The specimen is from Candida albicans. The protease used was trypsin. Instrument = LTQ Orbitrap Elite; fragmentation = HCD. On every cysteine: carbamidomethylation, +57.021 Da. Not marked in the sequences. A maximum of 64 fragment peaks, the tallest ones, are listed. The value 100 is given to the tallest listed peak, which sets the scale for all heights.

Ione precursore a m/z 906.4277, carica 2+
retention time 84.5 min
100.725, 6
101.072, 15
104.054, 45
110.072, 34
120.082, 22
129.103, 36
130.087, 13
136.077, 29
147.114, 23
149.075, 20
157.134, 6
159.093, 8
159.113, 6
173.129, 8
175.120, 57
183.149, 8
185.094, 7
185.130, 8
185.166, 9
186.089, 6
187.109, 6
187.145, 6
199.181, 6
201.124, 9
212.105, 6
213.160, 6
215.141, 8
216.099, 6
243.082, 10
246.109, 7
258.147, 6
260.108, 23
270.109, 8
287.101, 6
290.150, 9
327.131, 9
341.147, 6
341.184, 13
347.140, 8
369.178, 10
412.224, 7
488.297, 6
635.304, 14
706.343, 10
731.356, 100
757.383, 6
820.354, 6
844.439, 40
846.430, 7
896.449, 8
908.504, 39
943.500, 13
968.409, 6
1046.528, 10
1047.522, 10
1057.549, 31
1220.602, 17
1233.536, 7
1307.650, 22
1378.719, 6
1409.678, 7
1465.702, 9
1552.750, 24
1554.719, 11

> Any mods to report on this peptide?
Negative.

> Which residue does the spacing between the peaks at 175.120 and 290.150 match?
They sit 115.030 apart, and that matches aspartate (D) (residue mass 115.027).

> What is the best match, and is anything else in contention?
- MQSGTSYNVLPACIDR (prob. 0.99)

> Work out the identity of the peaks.
101.072 -> imm(Q); 104.054 -> imm(M); 136.077 -> imm(Y); 175.120 -> y1; 185.166 -> internal VL-CO; 213.160 -> internal VL; 216.099 -> internal QS; 243.082 -> b2-NH3; 246.109 -> internal SGT; 260.108 -> b2; 290.150 -> y2; 347.140 -> b3; 731.356 -> y6; 844.439 -> y7; 943.500 -> y8; 968.409 -> b9; 1057.549 -> y9; 1220.602 -> y10; 1307.650 -> y11; 1465.702 -> y13; 1552.750 -> y14

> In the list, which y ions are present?
y1, y2, y6, y7, y8, y9, y10, y11, y13 and y14.

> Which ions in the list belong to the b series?
b2, b3 and b9.

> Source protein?
Inactive metallocarboxypeptidase ECM14 (ECM14, A0A1D8PJK3), residues 386 to 401.

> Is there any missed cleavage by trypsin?
No missed sites.